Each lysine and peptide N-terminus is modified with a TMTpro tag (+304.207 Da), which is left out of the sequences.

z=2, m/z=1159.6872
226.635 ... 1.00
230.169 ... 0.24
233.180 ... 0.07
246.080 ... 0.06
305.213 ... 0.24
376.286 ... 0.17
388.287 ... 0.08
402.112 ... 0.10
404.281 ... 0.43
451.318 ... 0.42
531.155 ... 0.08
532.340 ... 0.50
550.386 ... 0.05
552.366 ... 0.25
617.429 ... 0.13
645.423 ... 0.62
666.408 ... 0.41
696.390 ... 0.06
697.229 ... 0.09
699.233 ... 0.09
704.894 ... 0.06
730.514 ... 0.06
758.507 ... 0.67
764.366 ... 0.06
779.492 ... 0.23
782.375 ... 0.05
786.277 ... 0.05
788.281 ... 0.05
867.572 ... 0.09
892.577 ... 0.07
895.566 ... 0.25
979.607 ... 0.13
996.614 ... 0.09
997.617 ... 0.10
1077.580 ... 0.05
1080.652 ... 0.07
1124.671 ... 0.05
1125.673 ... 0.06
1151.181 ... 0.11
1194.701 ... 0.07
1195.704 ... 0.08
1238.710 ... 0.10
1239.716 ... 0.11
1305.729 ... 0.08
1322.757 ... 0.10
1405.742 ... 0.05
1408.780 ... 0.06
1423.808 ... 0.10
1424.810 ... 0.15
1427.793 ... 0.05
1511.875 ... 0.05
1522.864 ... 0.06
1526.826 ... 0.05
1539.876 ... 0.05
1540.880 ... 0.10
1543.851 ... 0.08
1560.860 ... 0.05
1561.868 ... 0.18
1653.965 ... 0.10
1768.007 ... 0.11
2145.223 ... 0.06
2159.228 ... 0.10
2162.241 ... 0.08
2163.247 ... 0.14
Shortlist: {"VQLLHTQNTSLINTK": "99%"}
Modifications: only the fixed ones
Elemental formula: C90[13C]14H178N24[15N]4O30
Intensity explained: 65%
Order not shown by the fragments: none
Peak labels:
451.318	y1
552.366	y2
666.408	y3
779.492	y4
892.577	y5
979.607	y6
1080.652	y7
1194.701	y8
1322.757	y9
1423.808	y10
1560.860	y11
404.281	b1
532.340	b2
645.423	b3
758.507	b4
895.566	b5
996.614	b6
1124.671	b7
1238.710	b8
1539.876	b11
1305.729	y9-17
1408.780	b10-18
704.894	b10-18^2
376.286	a1
617.429	a3
730.514	a4
867.572	a5
1511.875	a11
1151.181	prec-17^2
305.213	intact tag
997.617	b6 isotope
1125.673	b7 isotope
1195.704	y8 isotope
1239.716	b8 isotope
1424.810	y10 isotope

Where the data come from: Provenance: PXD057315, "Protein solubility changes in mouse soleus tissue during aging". The analysed material came from Mus musculus. Proteins were digested with trypsin. Data were collected with HCD fragmentation on Orbitrap Exploris 480.